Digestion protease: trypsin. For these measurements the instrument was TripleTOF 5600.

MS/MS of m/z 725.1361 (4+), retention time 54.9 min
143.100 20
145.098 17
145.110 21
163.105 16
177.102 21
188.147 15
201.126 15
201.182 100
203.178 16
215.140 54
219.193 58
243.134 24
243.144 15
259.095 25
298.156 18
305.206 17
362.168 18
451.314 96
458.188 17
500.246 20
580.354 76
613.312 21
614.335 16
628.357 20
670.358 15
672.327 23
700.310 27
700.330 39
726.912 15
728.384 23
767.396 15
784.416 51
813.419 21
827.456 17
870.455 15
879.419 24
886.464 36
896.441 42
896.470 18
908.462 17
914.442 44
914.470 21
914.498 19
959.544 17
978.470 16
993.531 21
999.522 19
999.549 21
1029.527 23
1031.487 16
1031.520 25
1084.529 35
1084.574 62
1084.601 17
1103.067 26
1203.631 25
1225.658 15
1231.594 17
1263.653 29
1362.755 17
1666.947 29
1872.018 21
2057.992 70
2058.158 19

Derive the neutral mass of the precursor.
2896.515 Da = 4 × (m/z − 1.00728).

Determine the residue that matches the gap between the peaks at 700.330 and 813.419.
Observed 113.089, residue mass 113.084, matched to leucine or isoleucine (L/I).

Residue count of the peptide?
22 residues in total.

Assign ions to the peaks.
a(2) (215.140) | b(2) (243.134) | y(1) (451.314) | LRDD internal (500.246) | y(2) (580.354) | b(6) (700.330) | y(9)²⁺ (726.912) | b(7) (813.419) | b(15)-H2O²⁺ (827.456) | a(8) (886.464) | b(8)-H2O (896.441) | b(8) (914.470) | b(16)²⁺ (914.498) | b(18)²⁺ (1029.527) | b(10) (1084.574) | b(19)²⁺ (1103.067) | y(11) (1666.947)

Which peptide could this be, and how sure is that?
LEGERDITLGFVDLLRDDFIEK[iTRAQ8plex]
Match confidence: very strong, 99%

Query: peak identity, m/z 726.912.
m/z 726.912 is y(9)²⁺: the last 9 residues (LLRDDFIEK), charge 2+.

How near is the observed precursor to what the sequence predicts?
The error is -11.6 ppm, given a calculated m/z of 725.1445.

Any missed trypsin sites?
2 found, after R5 and R16.